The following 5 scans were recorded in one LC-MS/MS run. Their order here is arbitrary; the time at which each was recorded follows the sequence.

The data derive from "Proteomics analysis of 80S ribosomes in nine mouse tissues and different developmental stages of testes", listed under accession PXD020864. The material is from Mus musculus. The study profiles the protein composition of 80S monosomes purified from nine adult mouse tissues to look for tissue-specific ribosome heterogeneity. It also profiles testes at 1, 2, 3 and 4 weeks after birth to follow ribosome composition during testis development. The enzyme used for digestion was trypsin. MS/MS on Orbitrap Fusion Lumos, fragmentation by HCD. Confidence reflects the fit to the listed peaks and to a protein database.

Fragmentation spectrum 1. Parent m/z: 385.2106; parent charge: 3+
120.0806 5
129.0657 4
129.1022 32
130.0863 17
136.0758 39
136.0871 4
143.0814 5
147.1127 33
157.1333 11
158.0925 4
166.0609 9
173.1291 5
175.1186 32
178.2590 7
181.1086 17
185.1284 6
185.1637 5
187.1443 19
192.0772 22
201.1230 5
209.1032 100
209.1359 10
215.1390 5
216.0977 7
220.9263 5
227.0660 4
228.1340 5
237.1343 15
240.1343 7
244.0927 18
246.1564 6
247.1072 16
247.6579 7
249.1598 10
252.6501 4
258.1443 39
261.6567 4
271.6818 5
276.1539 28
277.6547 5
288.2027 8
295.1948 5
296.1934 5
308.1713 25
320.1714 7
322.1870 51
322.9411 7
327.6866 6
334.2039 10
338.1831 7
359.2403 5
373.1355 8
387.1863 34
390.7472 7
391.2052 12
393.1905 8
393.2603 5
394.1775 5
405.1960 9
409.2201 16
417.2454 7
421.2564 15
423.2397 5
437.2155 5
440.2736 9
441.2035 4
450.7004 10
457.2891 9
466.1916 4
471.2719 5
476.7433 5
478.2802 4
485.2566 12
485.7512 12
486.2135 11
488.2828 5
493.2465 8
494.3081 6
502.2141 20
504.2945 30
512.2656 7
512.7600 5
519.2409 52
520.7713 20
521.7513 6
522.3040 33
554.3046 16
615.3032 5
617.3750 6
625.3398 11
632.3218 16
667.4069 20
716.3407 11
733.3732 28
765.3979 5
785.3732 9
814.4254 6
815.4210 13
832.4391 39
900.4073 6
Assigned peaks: 147.1127 (y1 +K), 276.1539 (y2 +E), 405.1960 (y3 +E), 519.2409 (y4 +N), 632.3218 (y5 +L), 733.3732 (y6 +T), 832.4391 (y7 +V), 485.2566 (y8^2 +H), 520.7713 (y9^2 +A), 185.1284 (b2 +IA), 322.1870 (b3 +H), 421.2564 (b4 +V), 522.3040 (b5 +T), 261.6567 (b5^2), 129.1022 (y1-18), 130.0863 (y1-17), 258.1443 (y2-18), 387.1863 (y3-18), 502.2141 (y4-17), 615.3032 (y5-17), 716.3407 (y6-17), 814.4254 (y7-18), 815.4210 (y7-17), 476.7433 (y8-17^2), 504.2945 (b5-18), 252.6501 (b5-18^2), 617.3750 (b6-18), 157.1333 (a2), 393.2603 (a4), 494.3081 (a5), 173.1291 (VT-28 internal), 181.1086 (AH-28 internal), 187.1443 (TL-28 internal), 201.1230 (VT internal), 209.1032 (AH internal), 215.1390 (TL internal), 216.0977 (NE-28 internal), 228.1340 (LN internal), 237.1343 (HV internal), 244.0927 (NE internal), 308.1713 (AHV internal), 320.1714 (HVT-18 internal), 338.1831 (HVT internal), 373.1355 (NEE internal), 409.2201 (AHVT internal)
Likeliest peptide: IAHVTLNEEK
Probability correct: 0.99
Further peaks fit a co-eluting peptide: LAADC(+57.02)AHELR, charge 3, m/z 385.86; its peaks: 175.1186 (y1), 288.2027 (y2), 417.2454 (y3), 554.3046 (y4), 625.3398 (y5), 785.3732 (y6)
RT (min): 16.8

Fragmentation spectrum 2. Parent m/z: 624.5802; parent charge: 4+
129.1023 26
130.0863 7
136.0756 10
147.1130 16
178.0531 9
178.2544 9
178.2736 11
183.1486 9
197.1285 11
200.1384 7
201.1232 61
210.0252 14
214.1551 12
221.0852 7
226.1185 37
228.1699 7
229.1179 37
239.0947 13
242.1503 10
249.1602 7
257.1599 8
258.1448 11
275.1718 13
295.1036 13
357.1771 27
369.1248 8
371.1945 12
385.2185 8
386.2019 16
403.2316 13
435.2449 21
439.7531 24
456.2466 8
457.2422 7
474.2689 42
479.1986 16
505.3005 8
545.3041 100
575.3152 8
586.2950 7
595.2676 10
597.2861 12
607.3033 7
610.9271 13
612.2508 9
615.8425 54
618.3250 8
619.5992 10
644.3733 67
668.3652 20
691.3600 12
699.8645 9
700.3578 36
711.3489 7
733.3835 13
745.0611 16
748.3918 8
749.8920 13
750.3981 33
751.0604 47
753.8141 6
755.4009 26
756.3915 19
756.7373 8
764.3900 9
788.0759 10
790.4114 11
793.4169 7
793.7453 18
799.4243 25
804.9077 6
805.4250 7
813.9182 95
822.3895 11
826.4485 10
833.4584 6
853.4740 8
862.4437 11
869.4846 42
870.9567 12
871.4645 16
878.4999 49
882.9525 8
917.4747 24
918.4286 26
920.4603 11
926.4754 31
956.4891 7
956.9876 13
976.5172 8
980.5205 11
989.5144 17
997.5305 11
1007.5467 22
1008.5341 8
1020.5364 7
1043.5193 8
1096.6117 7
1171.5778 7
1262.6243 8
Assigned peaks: 147.1130 (y1 +K), 275.1718 (y2 +Q), 403.2316 (y3 +Q), 474.2689 (y4 +A), 545.3041 (y5 +A), 644.3733 (y6 +V), 869.4846 (y8 +PQ), 435.2449 (y8^2), 997.5305 (y9 +Q), 1096.6117 (y10 +V), 733.3835 (y13^2 +TMH), 882.9525 (y16^2 +DAL), 956.4891 (y17^2 +F), 1020.5364 (y18^2 +K), 799.4243 (y21^3 +EQV), 229.1179 (b2 +VE), 357.1771 (b3 +Q), 456.2466 (b4 +V), 917.4747 (b8), 700.3578 (b12^2), 749.8920 (b13^2 +V), 813.9182 (b14^2 +Q), 862.4437 (b15^2 +P), 926.4754 (b16^2 +Q), 129.1023 (y1-18), 130.0863 (y1-17), 257.1599 (y2-18), 258.1448 (y2-17), 385.2185 (y3-18), 386.2019 (y3-17), 457.2422 (y4-17), 755.4009 (y7-17), 980.5205 (y9-17), 691.3600 (b12-18^2), 804.9077 (b14-18^2), 201.1232 (a2), 226.1185 (QP internal), 228.1699 (VK internal), 242.1503 (VAA internal), 956.9876 (y17^2+i)
Likeliest peptide: VEQVKFDALTMHVQPQVAAQQK
Probability correct: 0.99
RT (min): 53.7

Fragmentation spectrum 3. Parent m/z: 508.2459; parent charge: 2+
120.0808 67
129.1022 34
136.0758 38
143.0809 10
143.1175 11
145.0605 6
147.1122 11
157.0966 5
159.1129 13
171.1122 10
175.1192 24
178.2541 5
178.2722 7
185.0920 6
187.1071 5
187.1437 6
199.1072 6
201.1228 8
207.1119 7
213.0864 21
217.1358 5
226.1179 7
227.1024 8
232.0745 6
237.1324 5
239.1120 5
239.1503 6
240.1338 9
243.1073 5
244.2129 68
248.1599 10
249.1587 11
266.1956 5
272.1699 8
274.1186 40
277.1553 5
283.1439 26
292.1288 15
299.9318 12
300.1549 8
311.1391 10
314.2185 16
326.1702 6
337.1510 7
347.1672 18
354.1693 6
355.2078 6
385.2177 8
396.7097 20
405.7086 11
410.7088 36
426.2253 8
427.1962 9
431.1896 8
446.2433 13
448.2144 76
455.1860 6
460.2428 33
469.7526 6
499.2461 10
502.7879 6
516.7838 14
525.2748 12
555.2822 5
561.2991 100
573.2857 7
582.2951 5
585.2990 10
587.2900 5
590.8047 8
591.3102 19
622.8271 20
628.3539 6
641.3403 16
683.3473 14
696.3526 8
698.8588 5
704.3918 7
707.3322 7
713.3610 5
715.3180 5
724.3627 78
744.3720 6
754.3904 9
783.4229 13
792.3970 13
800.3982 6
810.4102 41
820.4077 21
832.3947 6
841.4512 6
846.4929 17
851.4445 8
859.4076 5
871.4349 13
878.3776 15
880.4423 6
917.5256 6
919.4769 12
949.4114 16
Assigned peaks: 175.1192 (y1 +R), 347.1672 (y3 +GD), 448.2144 (y4 +T), 561.2991 (y5 +I), 724.3627 (y6 +Y), 871.4349 (y7 +F), 145.0605 (b2 +GS), 292.1288 (b3 +F), 431.1896 (y4-17), 707.3322 (y6-17), 354.1693 (y6-17^2), 274.1186 (b3-18), 120.0808 (immonium F), 136.0758 (immonium Y)
Likeliest peptide: GSFYITGDR
Probability correct: 0.99
Further peaks fit a co-eluting peptide: LGFHEVHVLPDINQKPQAEHTK, charge 5, m/z 508.27; its peaks: 147.1122 (y1), 171.1122 (b2), 248.1599 (y2), 385.2177 (y3), 585.2990 (y5), 683.3473 (b6), 713.3610 (y6), 810.4102 (y7), 820.4077 (b7), 919.4769 (b8)
RT (min): 39.7

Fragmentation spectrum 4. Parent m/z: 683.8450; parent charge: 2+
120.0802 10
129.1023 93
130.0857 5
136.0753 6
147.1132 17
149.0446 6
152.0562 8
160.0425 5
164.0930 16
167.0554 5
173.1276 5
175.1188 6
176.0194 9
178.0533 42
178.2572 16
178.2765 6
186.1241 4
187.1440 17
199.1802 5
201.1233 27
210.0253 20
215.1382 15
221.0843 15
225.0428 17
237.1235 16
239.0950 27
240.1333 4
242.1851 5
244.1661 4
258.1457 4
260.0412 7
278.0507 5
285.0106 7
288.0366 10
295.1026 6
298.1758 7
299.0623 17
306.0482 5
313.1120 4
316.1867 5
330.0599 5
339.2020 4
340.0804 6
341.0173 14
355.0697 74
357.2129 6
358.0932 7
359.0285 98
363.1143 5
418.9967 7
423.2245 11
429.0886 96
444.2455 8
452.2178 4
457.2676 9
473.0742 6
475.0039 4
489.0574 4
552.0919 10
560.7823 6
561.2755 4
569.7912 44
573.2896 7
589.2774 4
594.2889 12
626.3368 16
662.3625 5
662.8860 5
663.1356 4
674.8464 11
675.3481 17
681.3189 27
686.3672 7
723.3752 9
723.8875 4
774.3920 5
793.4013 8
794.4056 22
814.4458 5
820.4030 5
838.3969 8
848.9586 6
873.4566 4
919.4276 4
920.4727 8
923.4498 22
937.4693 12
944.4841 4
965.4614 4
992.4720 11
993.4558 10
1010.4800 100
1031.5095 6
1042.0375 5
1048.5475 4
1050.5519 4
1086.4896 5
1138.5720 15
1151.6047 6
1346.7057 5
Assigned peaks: 147.1132 (y1 +K), 423.2245 (y3 +FE), 594.2889 (y5 +GN), 681.3189 (y6 +S), 794.4056 (y7 +L), 923.4498 (y8 +E), 1010.4800 (y9 +S), 1138.5720 (y10 +K), 569.7912 (y10^2), 626.3368 (y11^2 +L), 357.2129 (b3 +DLK), 444.2455 (b4 +S), 573.2896 (b5 +E), 686.3672 (b6 +L), 129.1023 (y1-18), 130.0857 (y1-17), 258.1457 (y2-18), 992.4720 (y9-18), 993.4558 (y9-17), 560.7823 (y10-18^2), 561.2755 (y10-17^2), 339.2020 (b3-18), 201.1233 (a2), 674.8464 (p-18^2), 120.0802 (immonium F), 675.3481 (p-18^2+i)
Likeliest peptide: DLKSELSGNFEK
Probability correct: 0.99
Further peaks fit a co-eluting peptide: TLTIVDTGIGM(+15.99)TK, charge 2, m/z 683.36; its peaks: 215.1382 (b2), 316.1867 (b3), 452.2178 (y4), 723.3752 (y7), 838.3969 (y8), 937.4693 (y9), 1050.5519 (y10), 1151.6047 (y11)
RT (min): 54.6

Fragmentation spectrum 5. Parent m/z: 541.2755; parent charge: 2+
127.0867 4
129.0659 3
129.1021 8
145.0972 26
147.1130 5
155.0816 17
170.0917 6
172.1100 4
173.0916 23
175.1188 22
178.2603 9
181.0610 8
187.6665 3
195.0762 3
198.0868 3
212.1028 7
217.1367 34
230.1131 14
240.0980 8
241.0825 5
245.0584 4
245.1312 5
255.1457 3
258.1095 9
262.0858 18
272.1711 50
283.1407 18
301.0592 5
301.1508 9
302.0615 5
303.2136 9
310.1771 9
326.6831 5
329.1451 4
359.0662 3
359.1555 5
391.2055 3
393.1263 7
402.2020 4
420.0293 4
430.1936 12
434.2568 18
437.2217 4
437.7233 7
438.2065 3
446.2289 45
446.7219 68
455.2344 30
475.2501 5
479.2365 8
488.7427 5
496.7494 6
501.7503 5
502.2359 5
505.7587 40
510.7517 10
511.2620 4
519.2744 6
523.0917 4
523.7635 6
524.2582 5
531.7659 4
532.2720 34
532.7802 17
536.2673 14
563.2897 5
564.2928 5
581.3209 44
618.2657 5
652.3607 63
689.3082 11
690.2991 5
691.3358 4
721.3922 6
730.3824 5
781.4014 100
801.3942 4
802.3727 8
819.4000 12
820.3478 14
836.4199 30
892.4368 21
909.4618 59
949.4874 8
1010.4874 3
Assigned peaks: 175.1188 (y1 +R), 303.2136 (y2 +K), 434.2568 (y3 +M), 581.3209 (y4 +F), 652.3607 (y5 +A), 326.6831 (y5^2), 781.4014 (y6 +E), 391.2055 (y6^2), 909.4618 (y7 +Q), 455.2344 (y7^2), 505.7587 (y8^2 +T), 173.0916 (b2 +AT), 301.1508 (b3 +Q), 430.1936 (b4 +E), 564.2928 (y4-17), 892.4368 (y7-17), 446.2289 (y7-18^2), 446.7219 (y7-17^2), 496.7494 (y8-18^2), 155.0816 (b2-18), 283.1407 (b3-18), 145.0972 (a2), 532.2720 (p-18^2), 212.1028 (TQ-18 internal), 230.1131 (TQ internal), 240.0980 (QE-18 internal), 258.1095 (QE internal), 329.1451 (QEA internal), 359.1555 (TQE internal)
Likeliest peptide: ATQEAFMKR
Probability correct: 0.99
Further peaks fit a co-eluting peptide: NM(+15.99)MAAC(+57.02)DPR, charge 2, m/z 541.21; its peaks: 262.0858 (b2), 272.1711 (y2), 393.1263 (b3), 618.2657 (y5), 689.3082 (y6), 820.3478 (y7)
RT (min): 15.0